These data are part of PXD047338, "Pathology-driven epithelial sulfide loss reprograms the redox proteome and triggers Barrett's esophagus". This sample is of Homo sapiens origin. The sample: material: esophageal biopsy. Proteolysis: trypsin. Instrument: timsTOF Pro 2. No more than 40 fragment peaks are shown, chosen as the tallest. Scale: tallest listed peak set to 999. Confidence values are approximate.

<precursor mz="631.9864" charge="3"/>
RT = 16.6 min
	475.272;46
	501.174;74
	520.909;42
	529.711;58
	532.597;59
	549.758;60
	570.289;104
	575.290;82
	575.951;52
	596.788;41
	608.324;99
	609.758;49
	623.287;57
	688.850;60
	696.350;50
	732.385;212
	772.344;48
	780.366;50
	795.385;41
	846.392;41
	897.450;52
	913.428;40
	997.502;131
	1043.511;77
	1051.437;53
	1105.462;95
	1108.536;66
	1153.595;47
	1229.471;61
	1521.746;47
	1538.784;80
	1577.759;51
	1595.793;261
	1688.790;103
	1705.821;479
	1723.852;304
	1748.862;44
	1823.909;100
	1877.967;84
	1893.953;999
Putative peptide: AVQGFHTGVHQAGKEAEK (good, 90%)
Mods: none
Molecular formula: C82H128N26O26
Bonds covered: 7 of 17
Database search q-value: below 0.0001
Source protein: Suprabasin (SBSN, Q6UWP8)
Location: 476-493
Taxon: Homo sapiens
Observed mass: 1892.937 Da
Order not fixed by the main ion series: A1-V2, H6-T7, G8-V9, H10-Q11, A12-K18
Annotation: 532.597 y15+++; 575.290 y16+++; 623.287 b6-NH3; 696.350 y13++; 732.385 y7; 780.366 b8-H2O; 897.450 b9; 997.502 y9; 1153.595 y11; 1521.746 y14-NH3; 1538.784 y14; 1577.759 y15-H2O; 1595.793 y15; 1705.821 y16-H2O; 1723.852 y16; 1893.953 p